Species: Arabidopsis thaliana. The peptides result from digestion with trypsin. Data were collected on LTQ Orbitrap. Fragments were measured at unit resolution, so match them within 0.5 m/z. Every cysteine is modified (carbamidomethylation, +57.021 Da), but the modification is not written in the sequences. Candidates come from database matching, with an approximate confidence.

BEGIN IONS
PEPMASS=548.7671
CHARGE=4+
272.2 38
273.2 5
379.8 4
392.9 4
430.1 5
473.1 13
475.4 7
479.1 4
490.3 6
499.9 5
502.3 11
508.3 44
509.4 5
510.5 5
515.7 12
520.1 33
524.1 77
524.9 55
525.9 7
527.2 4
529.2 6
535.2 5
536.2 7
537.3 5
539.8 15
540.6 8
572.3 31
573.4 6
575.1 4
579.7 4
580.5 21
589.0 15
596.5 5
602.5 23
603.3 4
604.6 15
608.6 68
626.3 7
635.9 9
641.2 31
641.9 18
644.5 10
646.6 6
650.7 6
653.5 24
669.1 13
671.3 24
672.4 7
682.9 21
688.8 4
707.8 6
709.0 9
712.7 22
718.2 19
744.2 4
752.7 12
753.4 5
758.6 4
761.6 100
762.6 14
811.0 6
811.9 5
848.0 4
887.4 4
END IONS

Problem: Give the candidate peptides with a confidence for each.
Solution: KQSEVVSEEQNRPNKS[Phospho]PR (0.99)

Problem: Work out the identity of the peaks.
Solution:
272.2	y2 +PR
589.0	y9²⁺
653.5	y10²⁺ +E
718.2	y11²⁺ +E
761.6	y12²⁺ +S
811.0	y13²⁺ +V
473.1	b4
572.3	b5 +V
671.3	b6 +V
887.4	b8 +SE
707.8	b12²⁺
641.2	b16³⁺
539.8	y9-H3PO4²⁺
604.6	y10-H3PO4²⁺
644.5	y10-H2O²⁺
669.1	y11-H3PO4²⁺
709.0	y11-H2O²⁺
712.7	y12-H3PO4²⁺
608.6	b16-H3PO4³⁺
524.1	precursor-H3PO4⁴⁺
573.4	b5 isotope
672.4	b6 isotope

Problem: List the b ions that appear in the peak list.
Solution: b4, b5, b6, b8, b12 and b16.

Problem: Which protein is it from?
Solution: At5g59460 (At5g59460, Q9LTI4), residues 119 to 136 (not unique: other genes encoding it, 3).